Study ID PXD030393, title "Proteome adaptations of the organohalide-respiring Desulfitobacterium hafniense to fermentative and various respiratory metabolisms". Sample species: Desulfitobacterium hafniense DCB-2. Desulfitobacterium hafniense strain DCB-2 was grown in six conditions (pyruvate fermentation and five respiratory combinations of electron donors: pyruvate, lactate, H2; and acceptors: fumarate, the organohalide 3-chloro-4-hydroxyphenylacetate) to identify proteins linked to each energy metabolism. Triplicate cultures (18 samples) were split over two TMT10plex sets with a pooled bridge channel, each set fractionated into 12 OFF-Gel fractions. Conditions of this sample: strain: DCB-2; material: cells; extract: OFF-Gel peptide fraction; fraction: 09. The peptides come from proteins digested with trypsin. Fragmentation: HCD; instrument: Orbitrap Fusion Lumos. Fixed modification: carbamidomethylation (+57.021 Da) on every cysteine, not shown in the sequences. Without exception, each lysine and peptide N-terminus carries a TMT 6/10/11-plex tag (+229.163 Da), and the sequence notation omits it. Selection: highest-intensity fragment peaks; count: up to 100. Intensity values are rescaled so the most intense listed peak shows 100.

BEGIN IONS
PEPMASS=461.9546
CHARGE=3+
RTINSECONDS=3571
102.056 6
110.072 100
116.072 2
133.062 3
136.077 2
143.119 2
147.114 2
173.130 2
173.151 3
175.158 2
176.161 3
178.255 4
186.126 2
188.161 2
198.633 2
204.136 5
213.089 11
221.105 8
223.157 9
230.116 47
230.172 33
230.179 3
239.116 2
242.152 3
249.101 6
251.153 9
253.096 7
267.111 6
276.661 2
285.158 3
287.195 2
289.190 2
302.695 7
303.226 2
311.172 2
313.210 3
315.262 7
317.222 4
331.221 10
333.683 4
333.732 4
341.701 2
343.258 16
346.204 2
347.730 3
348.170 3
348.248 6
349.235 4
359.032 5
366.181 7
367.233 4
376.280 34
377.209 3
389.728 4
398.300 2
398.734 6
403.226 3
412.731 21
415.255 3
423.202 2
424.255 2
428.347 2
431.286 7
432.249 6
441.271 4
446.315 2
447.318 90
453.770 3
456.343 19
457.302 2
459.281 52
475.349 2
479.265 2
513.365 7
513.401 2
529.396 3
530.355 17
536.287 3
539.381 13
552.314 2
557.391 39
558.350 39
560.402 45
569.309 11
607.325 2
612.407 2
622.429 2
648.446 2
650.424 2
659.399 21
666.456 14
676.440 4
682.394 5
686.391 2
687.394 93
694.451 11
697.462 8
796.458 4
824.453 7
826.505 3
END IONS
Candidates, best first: {"TQVEHLAK": "almost certain"}
Modified residues: only the fixed ones
Precursor error: +9.5 ppm
Matched intensity: 63%
Backbone bonds with an ion: 7 of 7
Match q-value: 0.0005
Measured neutral mass: 1382.842 Da
Order not fixed by the main ion series: none
Fragment matches: y1 +K = 376.280, y2 +A = 447.318, y3 +L = 560.402, y4 +H = 697.462, y4(2+) = 349.235, y5 +E = 826.505, b1 +T = 331.221, b2 +Q = 459.281, b3 +V = 558.350, b4 +E = 687.394, b5 +H = 824.453, b5(2+) = 412.731, b2-H2O = 441.271, a1 = 303.226, a2 = 431.286, a3 = 530.355, a4 = 659.399, a5 = 796.458, int. HL-CO = 223.157, int. EH-CO = 239.116, int. EH-H2O = 249.101, int. HL = 251.153, int. EH = 267.111, int. VEH-H2O = 348.170, int. VEH = 366.181, int. VEHL = 479.265, E immonium = 102.056, H immonium = 110.072, intact tag = 230.172